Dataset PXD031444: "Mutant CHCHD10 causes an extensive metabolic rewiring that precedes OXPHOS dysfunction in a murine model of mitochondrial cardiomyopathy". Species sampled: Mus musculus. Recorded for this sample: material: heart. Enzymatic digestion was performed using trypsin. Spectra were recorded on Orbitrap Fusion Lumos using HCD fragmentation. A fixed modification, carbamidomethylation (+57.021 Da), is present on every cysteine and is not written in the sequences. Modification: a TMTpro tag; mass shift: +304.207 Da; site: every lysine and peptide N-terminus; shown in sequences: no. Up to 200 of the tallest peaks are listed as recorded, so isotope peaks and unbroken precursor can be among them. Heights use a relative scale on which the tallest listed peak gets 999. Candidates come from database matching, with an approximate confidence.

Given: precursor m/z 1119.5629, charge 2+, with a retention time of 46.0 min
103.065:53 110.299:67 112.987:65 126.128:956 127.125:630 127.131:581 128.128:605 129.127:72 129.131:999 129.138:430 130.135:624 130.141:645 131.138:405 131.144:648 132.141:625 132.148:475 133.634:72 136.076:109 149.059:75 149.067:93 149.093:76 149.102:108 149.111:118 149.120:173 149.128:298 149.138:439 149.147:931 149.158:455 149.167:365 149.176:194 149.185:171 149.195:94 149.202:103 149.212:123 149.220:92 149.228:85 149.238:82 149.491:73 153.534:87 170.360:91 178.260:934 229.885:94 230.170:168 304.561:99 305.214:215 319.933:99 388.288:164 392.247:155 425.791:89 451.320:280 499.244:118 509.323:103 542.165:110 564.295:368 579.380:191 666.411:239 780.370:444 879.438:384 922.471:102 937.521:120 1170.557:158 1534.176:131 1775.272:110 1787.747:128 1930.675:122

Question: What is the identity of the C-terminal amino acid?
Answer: Lysine, symbol K.

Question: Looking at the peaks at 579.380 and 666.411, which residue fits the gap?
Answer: Spacing 87.031 -> serine (S), residue mass 87.032.

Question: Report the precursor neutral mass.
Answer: Taking the proton mass 1.00728 off the m/z and then multiplying by 2 gives 2237.111 Da.

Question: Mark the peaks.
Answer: 126.128: reporter ion | 127.125: reporter ion | 127.131: reporter ion | 128.128: reporter ion | 129.127: reporter ion | 129.131: reporter ion | 129.138: reporter ion | 130.135: reporter ion | 130.141: reporter ion | 131.138: reporter ion | 131.144: reporter ion | 132.141: reporter ion | 132.148: reporter ion | 136.076: immonium Y | 305.214: intact tag | 392.247: b(1)+ | 451.320: y(1)+ | 564.295: b(3)+ | 579.380: y(2)+ | 666.411: y(3)+ | 780.370: b(5)+ | 879.438: b(6)+ | 937.521: y(6)+ | 1170.557: b(8)+

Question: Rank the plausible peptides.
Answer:
  SGDSEVYQMGDVSQK, 0.99

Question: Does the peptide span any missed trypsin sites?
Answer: No site was missed.

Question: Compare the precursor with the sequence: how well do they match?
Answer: The calculated value is m/z 1119.5638, and the resulting error is -0.8 ppm.

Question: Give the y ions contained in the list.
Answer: y1, y2, y3 and y6.